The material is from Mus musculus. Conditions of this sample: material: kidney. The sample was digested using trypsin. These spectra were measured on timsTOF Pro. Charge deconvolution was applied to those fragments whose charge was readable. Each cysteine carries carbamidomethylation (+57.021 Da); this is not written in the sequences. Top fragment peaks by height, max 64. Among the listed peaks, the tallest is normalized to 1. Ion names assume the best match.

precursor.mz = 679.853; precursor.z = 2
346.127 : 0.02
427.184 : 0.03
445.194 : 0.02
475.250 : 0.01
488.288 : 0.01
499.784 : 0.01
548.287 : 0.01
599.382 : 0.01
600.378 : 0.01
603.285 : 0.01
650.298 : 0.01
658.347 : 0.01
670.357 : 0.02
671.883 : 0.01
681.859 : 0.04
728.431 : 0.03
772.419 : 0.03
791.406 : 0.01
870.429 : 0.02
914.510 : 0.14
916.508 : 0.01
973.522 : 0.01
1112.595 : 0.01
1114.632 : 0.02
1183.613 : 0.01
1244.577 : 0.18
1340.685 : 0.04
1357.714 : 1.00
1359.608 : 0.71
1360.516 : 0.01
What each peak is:
599.38	y4
728.43	y5
914.51	y6
1114.63	y8
346.13	b3
445.19	b4
427.18	b4-H2O
Peptide: DETVWEK[+86.0368]PLR
Assignment confidence: 35%
Other candidates: n/a
Measured neutral mass: 1357.691 Da